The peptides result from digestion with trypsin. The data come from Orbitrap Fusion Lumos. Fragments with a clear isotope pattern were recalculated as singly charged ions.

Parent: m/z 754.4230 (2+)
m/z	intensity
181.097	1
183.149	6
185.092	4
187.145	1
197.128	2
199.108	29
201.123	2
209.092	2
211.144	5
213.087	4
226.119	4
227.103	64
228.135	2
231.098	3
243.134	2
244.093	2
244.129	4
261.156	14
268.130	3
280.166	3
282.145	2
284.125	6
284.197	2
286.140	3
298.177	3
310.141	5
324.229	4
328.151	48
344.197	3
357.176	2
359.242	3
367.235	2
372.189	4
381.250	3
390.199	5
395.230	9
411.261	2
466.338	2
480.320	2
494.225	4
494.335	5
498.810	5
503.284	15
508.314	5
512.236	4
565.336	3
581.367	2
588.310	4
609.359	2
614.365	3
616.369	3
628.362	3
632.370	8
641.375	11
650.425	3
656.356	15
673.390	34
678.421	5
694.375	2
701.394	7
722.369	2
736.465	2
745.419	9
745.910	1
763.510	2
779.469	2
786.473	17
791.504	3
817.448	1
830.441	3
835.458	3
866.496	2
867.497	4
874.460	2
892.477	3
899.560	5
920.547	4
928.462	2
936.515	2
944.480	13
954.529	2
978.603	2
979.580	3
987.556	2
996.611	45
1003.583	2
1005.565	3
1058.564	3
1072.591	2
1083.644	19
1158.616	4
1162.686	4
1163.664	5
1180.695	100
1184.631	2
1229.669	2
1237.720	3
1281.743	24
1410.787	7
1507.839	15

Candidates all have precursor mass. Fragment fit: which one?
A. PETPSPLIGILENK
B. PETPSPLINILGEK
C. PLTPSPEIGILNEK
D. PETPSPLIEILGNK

A.

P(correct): 99%
Fragment annotation: 261.156 [y2] | 390.199 [y3] | 503.284 [y4] | 616.369 [y5] | 673.390 [y6] | 786.473 [y7] | 899.560 [y8] | 996.611 [y9] | 498.810 [y9++] | 1083.644 [y10] | 1180.695 [y11] | 1281.743 [y12] | 641.375 [y12++] | 1410.787 [y13] | 227.103 [b2] | 328.151 [b3] | 512.236 [b5] | 722.369 [b7] | 835.458 [b8] | 892.477 [b9] | 1005.565 [b10] | 244.129 [y2-NH3] | 372.189 [y3-H2O] | 978.603 [y9-H2O] | 979.580 [y9-NH3] | 1162.686 [y11-H2O] | 1163.664 [y11-NH3] | 632.370 [y12-H2O++] | 209.092 [b2-H2O] | 310.141 [b3-H2O] | 494.225 [b5-H2O] | 817.448 [b8-H2O] | 987.556 [b10-H2O] | 199.108 [a2] | 694.375 [a7] | 745.419 [prec-H2O++] | 745.910 [prec-NH3++] | 1507.839 [prec] | 183.149 [internal PL-CO] | 185.092 [internal PS] | 211.144 [internal PL] | 213.087 [internal ET-H2O] | 231.098 [internal ET] | 243.134 [internal LE] | 244.093 [internal EN] | 268.130 [internal TPS-H2O] | 280.166 [internal SPL-H2O] | 282.145 [internal PSP] | 284.197 [internal LIG] | 286.140 [internal TPS] | 298.177 [internal SPL] | 324.229 [internal PLI] | 357.176 [internal LEN] | 381.250 [internal PLIG] | 395.230 [internal PSPL] | 411.261 [internal SPLI] | 494.335 [internal PLIGI] | 508.314 [internal PSPLI] | 565.336 [internal PSPLIG]